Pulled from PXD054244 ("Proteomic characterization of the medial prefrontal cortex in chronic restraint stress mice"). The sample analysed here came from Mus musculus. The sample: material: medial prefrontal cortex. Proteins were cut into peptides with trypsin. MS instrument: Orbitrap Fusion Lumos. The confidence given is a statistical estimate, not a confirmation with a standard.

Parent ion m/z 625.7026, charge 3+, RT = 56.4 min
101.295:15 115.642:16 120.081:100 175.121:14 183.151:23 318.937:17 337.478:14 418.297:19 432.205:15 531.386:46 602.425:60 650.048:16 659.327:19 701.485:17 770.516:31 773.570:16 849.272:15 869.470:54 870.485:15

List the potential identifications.
(tmtpro)-ILAVSFAPLVQPC(cam)R - 0.99

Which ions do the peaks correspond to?
120.081 is immonium F, 175.121 is y1, 418.297 is b1, 432.205 is y3, 531.386 is b2, 602.425 is b3, 659.327 is y5, 701.485 is b4, 770.516 is b5-H2O, 869.470 is y7

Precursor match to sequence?
The m/z should be 625.6997 in theory, so the error is +4.6 ppm.

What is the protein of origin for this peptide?
Protein-L-isoaspartate O-methyltransferase domain-containing protein 2 (Pcmtd2, Q8BHD8), residues 211 to 224.